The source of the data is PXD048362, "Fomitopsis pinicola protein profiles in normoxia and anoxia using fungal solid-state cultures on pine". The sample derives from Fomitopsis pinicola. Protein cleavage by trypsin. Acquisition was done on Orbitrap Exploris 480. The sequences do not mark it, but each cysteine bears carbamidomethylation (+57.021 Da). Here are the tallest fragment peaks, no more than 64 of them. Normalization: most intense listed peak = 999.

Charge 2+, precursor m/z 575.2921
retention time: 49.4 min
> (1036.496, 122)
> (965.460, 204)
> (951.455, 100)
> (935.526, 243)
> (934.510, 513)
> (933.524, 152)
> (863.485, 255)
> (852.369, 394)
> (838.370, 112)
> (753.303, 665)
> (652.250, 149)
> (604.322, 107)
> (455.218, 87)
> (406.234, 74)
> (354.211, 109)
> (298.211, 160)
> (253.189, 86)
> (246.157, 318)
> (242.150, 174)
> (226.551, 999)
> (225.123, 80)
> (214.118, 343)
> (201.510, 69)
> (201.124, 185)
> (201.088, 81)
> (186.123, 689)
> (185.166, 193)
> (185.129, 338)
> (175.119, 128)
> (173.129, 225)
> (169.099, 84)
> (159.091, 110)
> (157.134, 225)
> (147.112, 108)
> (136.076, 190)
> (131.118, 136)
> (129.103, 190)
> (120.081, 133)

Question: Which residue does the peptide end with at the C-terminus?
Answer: Arginine (R).

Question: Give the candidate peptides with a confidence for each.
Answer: LAIVTCMDAR, near certain

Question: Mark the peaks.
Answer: y6 (753.303); y7 (852.369); b2 (185.129); y2 (246.157); a2 (157.134); y8 (965.460); b3 (298.211); y5 (652.250); y1 (175.119); y9 (1036.496)

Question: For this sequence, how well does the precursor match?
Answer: The deviation from the calculated m/z of 575.2914 is +1.3 ppm.